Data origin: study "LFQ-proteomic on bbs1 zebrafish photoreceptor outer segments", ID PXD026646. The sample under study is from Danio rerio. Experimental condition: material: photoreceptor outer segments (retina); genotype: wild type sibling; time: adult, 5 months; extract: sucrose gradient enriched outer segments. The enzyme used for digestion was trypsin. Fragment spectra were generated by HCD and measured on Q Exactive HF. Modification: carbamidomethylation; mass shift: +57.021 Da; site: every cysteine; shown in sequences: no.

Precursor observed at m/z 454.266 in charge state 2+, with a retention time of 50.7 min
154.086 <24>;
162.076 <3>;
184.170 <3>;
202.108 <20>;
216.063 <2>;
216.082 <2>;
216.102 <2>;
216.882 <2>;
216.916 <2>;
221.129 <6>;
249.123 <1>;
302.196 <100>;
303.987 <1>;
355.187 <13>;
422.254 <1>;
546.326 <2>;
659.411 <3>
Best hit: TFLLQSAK
Confidence in the match: 0.90
Modified residues: none
Explained intensity: 6%
Bond coverage: 2 of 7
Protein match: Ubiquitin carboxyl-terminal hydrolase (uchl3, Q504C0)
Position in protein: 121-128
Protein's organism: Danio rerio
Neutral mass: 906.517 Da
Order not fixed by the main ion series: T1-F2, L4-K8
Marked peaks: 546.326 = y5+, 659.411 = y6+, 249.123 = b2+, 221.129 = a2+